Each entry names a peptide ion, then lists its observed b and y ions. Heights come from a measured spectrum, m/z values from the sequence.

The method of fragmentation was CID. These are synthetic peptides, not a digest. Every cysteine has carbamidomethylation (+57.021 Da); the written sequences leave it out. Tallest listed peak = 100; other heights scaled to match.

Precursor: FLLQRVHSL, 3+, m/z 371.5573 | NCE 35
110.0706; 1 immonium H,
132.1019; 1 y1,
219.1339; 2 y2,
228.1343; 1 y4++,
261.1598; 12 b2,
306.1848; 1 y5++,
329.7054; 1 b5++,
356.1928; 2 y3,
370.2141; 1 y6++,
374.2438; 1 b3,
379.2396; 1 b6++,
426.7561; 100 y7++,
447.7690; 2 b7++,
455.2613; 1 y4,
483.2982; 16 y8++,
491.2851; 2 b8++,
502.3024; 1 b4,
611.3624; 1 y5,
658.4035; 1 b5,
739.4210; 1 y6,
757.4719; 1 b6,
852.5050; 1 y7

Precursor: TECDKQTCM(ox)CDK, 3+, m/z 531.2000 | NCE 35
231.0975; 12 b2,
285.1065; 1 y4++,
317.6287; 1 b5++,
391.1282; 3 b3,
415.6457; 1 y6++,
422.1704; 1 y3,
543.7225; 6 y8++,
569.2058; 4 y4,
585.7148; 1 b9++,
601.2360; 14 y9++,
634.2501; 2 b5,
665.7302; 1 b10++,
681.2513; 100 y10++,
723.2437; 2 b11++,
729.2365; 4 y5,
745.7726; 12 y11++,
830.2841; 2 y6

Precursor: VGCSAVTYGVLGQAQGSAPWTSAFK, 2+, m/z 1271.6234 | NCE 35
365.2183; 1 y3,
404.1598; 1 b4,
452.2504; 7 y4,
475.1969; 4 b5,
553.2980; 9 y5,
574.2654; 6 b6,
625.8118; 1 y12++,
675.3130; 3 b7,
718.3519; 1 y14++,
739.3774; 5 y6,
824.4281; 1 y16++,
836.4301; 100 y7,
838.3763; 10 b8,
895.3978; 6 b9,
907.4672; 33 y8,
934.4705; 1 y18++,
994.4662; 33 b10,
994.4993; 33 y9,
1034.5286; 4 y20++,
1051.5208; 55 y10,
1107.5503; 27 b11,
1113.5631; 1 y22++,
1164.5718; 8 b12,
1179.5793; 26 y11,
1193.5785; 2 y23++,
1222.0892; 2 y24++,
1250.6165; 47 y12,
1292.6304; 10 b13,
1363.6675; 17 b14,
1378.6750; 17 y13,
1435.6964; 97 y14,
1491.7261; 23 b15,
1548.7476; 63 b16,
1548.7805; 63 y15,
1635.7795; 13 b17,
1647.8489; 10 y16,
1704.8704; 47 y17,
1706.8167; 49 b18,
1803.8694; 1 b19,
1867.9337; 13 y18,
1968.9814; 24 y19,
1989.9487; 4 b20

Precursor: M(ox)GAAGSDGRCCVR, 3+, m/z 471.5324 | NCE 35
175.1190; 6 y1,
205.0641; 27 b2,
217.6126; 3 y3++,
276.1013; 25 b3,
347.1384; 14 b4,
375.6785; 22 y5++,
404.1598; 33 b5,
404.1893; 33 y6++,
410.1743; 1 b9++,
434.2180; 19 y3,
490.1896; 12 b10++,
533.7295; 89 y9++,
569.2480; 100 y10++,
570.2050; 26 b11++,
604.7666; 39 y11++,
606.2188; 23 b7,
619.7392; 4 b12++,
633.2773; 30 y12++,
750.3498; 2 y5,
819.3414; 3 b9

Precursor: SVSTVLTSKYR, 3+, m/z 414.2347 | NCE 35
175.1190; 1 y1,
187.1077; 7 b2,
233.6423; 1 y3++,
274.1397; 1 b3,
277.1583; 1 y4++,
327.6821; 1 y5++,
338.1823; 1 y2,
375.1874; 1 b4,
384.2242; 1 y6++,
433.7584; 1 y7++,
452.2609; 1 b9++,
466.2773; 1 y3,
474.2558; 1 b5,
484.2822; 1 y8++,
527.7982; 100 y9++,
533.7926; 1 b10++,
553.3093; 1 y4,
577.3324; 1 y10++,
587.3399; 1 b6,
654.3569; 1 y5,
688.3876; 1 b7,
767.4410; 1 y6,
866.5094; 1 y7

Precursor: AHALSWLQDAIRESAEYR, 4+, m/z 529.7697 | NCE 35
175.1190; 1 y1,
197.1159; 1 b4++,
209.1033; 1 b2,
234.1161; 1 y3++,
240.6319; 1 b5++,
269.6346; 1 y4++,
280.1404; 1 b3,
304.1508; 1 y7+++,
313.1506; 1 y5++,
333.6715; 3 b6++,
338.1823; 3 y2,
365.5245; 1 y9+++,
377.6719; 2 y6++,
390.2136; 25 b7++,
393.2245; 1 b4,
403.8668; 1 y10+++,
446.5530; 31 y11+++,
454.2429; 16 b8++,
454.9141; 13 b12+++,
455.7225; 6 y7++,
467.2249; 5 y3,
480.2565; 2 b5,
484.2477; 15 y12+++,
497.9283; 2 b13+++,
511.7563; 23 b9++,
512.2645; 23 y8++,
538.2620; 9 y4,
546.2741; 2 y13+++,
547.2749; 19 b10++,
547.7831; 19 y9++,
550.6180; 1 b15+++,
575.2848; 1 y14+++,
593.6322; 1 b16+++,
603.8170; 1 b11++,
605.2966; 48 y10++,
612.9795; 1 y15+++,
625.2940; 2 y5,
647.9866; 4 b17+++,
666.3358; 17 b6,
669.3259; 100 y11++,
681.8675; 1 b12++,
682.3448; 1 y17+++,
725.8679; 5 y12++,
746.3888; 3 b13++,
754.3366; 1 y6,
779.4199; 10 b7,
789.9048; 1 b14++,
825.4233; 1 b15++,
862.4235; 1 y14++,
889.9446; 1 b16++,
907.4785; 1 b8,
910.4377; 1 y7,
971.4763; 1 b17++,
1022.5054; 1 b9,
1023.5218; 1 y8,
1093.5425; 1 b10,
1094.5588; 1 y9

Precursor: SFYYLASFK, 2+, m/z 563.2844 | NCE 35
235.1077; 21 b2,
283.1708; 1 y5++,
294.1812; 3 y2,
381.2133; 18 y3,
398.1711; 15 b3,
446.2342; 9 y7++,
452.2504; 13 y4,
519.7684; 2 y8++,
674.3184; 7 b5,
728.3978; 30 y6,
745.3555; 10 b6,
832.3876; 2 b7,
891.4611; 100 y7,
979.4560; 1 b8,
1038.5295; 1 y8

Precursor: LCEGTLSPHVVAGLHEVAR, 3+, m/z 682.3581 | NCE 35
246.1561; 2 y2,
274.1220; 3 b2,
306.1666; 8 y5++,
345.2245; 1 y3,
391.2194; 6 y7++,
403.1646; 9 b3,
426.7379; 5 y8++,
460.1860; 8 b4,
474.2671; 5 y4,
476.2722; 24 y9++,
498.2344; 4 b9++,
561.2337; 13 b5,
594.3358; 31 y11++,
597.3028; 23 b11++,
611.3260; 19 y5,
632.8214; 12 b12++,
642.8622; 55 y12++,
661.3321; 11 b13++,
686.3782; 6 y13++,
717.8741; 11 b14++,
742.9202; 90 y14++,
761.3498; 6 b7,
781.4315; 14 y7,
786.4036; 7 b15++,
793.4441; 33 y15++,
821.9548; 62 y16++,
850.9249; 100 b16++,
852.4686; 22 y8,
858.4026; 3 b8,
886.4761; 6 y17++,
951.5370; 21 y9,
966.4915; 40 y18++,
995.4615; 2 b9,
1050.6055; 8 y10,
1094.5299; 5 b10,
1187.6643; 2 y11,
1193.5983; 3 b11,
1264.6354; 2 b12,
1321.6569; 1 b13

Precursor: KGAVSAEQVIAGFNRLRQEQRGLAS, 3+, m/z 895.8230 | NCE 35
252.1505; 1 y5++,
257.1608; 1 b3,
290.1711; 1 y3,
316.1797; 1 y6++,
322.1741; 1 b7++,
347.1925; 1 y4,
356.2292; 8 b4,
386.2034; 1 b8++,
443.2613; 2 b5,
492.2797; 1 b10++,
503.2936; 2 y5,
514.2984; 5 b6,
522.7809; 2 y9++,
556.3090; 1 b12++,
579.3229; 4 y10++,
629.8431; 1 b13++,
631.3522; 33 y6,
643.3409; 12 b7,
657.3735; 6 y11++,
686.8646; 1 b14++,
714.3950; 3 y12++,
760.3948; 8 y7,
764.9152; 4 b15++,
771.3995; 9 b8,
787.9291; 5 y13++,
821.4572; 3 b16++,
851.9584; 32 y15++,
870.4680; 22 b9,
888.4534; 1 y8,
908.5004; 9 y16++,
958.0347; 15 y17++,
963.5370; 7 b18++,
983.5520; 8 b10,
1022.0640; 50 y18++,
1028.0583; 100 b19++,
1044.5544; 1 y9,
1054.5891; 6 b11,
1086.5852; 30 y19++,
1092.0876; 9 b20++,
1111.6106; 2 b12,
1122.1038; 36 y20++,
1157.6385; 57 y10,
1165.6199; 84 y21++,
1170.1382; 2 b21++,
1198.6489; 4 b22++,
1215.1541; 25 y22++,
1250.6726; 9 y23++,
1255.1909; 1 b23++,
1258.6790; 8 b13,
1279.1833; 55 y24++,
1313.7396; 2 y11,
1372.7219; 1 b14,
1427.7826; 1 y12,
1528.8230; 1 b15,
1574.8510; 1 y13,
1631.8724; 1 y14,
1641.9071; 1 b16,
1702.9095; 1 y15,
1798.0082; 1 b17,
1815.9937; 1 y16,
1926.0668; 1 b18